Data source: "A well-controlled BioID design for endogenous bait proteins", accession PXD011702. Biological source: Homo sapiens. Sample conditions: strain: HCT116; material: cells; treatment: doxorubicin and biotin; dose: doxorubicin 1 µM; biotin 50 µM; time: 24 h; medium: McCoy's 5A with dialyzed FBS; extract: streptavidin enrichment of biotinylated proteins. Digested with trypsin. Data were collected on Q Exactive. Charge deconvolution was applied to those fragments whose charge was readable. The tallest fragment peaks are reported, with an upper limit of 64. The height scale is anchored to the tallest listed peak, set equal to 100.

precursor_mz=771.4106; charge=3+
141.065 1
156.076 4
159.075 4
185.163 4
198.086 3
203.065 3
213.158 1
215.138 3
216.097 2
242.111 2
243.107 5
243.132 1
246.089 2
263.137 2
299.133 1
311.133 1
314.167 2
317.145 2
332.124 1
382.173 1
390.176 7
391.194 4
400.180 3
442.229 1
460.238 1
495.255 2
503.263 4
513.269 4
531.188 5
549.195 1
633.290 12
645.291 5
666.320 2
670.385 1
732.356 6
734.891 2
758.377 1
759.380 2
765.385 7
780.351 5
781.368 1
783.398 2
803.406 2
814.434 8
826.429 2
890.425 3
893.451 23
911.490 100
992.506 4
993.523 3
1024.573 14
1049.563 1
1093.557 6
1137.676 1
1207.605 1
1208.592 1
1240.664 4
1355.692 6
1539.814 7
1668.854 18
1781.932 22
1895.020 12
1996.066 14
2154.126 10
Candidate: none found
Precursor neutral mass: 2311.210 Da